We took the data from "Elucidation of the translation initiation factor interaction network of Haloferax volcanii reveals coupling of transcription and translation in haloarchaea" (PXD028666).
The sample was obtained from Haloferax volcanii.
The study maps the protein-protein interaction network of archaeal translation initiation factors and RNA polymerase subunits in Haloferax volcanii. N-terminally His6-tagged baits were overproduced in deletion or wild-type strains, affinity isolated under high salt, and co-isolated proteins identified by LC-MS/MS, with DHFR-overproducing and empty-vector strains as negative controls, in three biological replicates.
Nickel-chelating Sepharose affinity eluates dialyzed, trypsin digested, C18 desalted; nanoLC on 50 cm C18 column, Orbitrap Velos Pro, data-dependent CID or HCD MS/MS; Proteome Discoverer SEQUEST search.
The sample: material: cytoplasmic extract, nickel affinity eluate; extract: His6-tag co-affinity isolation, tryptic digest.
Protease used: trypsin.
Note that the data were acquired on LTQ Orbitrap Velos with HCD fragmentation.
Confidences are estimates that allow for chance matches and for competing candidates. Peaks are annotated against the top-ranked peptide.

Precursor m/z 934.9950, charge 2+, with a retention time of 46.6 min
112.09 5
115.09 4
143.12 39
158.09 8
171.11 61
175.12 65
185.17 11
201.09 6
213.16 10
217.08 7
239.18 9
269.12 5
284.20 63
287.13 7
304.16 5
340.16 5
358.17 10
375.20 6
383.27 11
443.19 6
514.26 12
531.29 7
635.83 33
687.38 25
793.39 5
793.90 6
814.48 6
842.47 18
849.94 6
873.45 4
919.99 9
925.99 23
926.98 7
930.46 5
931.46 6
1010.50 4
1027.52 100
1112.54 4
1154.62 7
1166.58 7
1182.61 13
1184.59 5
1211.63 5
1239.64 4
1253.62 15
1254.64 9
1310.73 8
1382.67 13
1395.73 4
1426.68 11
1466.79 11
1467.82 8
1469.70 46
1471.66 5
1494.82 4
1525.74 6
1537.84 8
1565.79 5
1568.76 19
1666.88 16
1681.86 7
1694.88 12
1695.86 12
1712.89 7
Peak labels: 1027.52 (y11) | 175.12 (y1) | 284.20 (b3) | 171.11 (b2) | 1469.70 (y15-NH3) | 143.12 (a2) | 635.83 (y13 2+) | 687.38 (y7) | 925.99 (p-H2O 2+) | 1568.76 (y16-NH3) | 842.47 (b8) | 1666.88 (a18) | 1253.62 (y13-NH3) | 1182.61 (b12) | 1382.67 (y14-NH3) | 1694.88 (b18) | 514.26 (y11 2+) | 185.17 (internal-VL-CO) | 383.27 (b4) | 213.16 (internal-VL) | 358.17 (y3-NH3) | 158.09 (y1-NH3) | 217.08 (internal-SE) | 1681.86 (y17-NH3) | 531.29 (y5) | 1154.62 (a12) | 287.13 (y2-NH3) | 1166.58 (y12-NH3) | 814.48 (a8) | 849.94 (y17 2+) | 375.20 (y3) | 201.09 (internal-AE) | 930.46 (y10) | 304.16 (y2) | 793.39 (y16 2+) | 112.09 (R-NH3 immonium) | 1395.73 (b15) | 873.45 (y9) | 1239.64 (b13) | 1010.50 (y11-NH3)
Peptide call: AVLVSESRPGGEGVGVAER [almost certain, 99%]
Chemical formula: C78H133N25O28
Calculated monoisotopic mass: 1867.9752 Da
Intensity explained: 82%
Backbone bonds with an ion: 14 of 18
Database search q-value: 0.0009
Cleavage: one end was not made by the enzyme